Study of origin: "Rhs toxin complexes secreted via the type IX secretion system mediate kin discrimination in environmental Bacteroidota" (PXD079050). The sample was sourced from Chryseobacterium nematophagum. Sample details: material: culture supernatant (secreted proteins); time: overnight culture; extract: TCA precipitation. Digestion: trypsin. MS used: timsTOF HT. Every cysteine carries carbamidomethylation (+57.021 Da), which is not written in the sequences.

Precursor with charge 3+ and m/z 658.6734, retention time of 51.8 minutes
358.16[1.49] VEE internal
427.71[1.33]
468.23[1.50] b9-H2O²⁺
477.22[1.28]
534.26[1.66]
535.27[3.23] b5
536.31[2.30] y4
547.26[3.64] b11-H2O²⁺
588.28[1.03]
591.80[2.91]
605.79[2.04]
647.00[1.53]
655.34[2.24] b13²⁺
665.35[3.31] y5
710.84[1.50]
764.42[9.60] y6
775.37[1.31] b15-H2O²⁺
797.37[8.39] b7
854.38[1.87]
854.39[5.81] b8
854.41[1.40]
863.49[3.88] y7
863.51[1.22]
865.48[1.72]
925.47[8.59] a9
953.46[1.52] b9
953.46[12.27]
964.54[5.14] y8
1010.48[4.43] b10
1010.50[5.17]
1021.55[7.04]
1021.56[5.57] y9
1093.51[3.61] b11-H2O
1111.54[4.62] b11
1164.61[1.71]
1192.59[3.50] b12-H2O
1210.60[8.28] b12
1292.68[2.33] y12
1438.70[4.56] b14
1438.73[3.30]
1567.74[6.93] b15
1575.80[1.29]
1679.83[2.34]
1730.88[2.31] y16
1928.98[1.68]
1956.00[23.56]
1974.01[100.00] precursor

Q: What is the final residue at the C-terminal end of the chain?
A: Lysine [K].

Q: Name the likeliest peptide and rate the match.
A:
1. SRPGHFDGVGTVVEELFK 99%

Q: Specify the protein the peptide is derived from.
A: Pantothenate synthetase (panC, A0A3M7L8A6), residues 122 to 139.

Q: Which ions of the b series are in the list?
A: b5, b7, b8, b9, b10, b11, b12, b13, b14 and b15.

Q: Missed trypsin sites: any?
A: No site was missed.

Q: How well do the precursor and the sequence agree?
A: The m/z should be 658.6742 in theory, so the error is -1.2 ppm.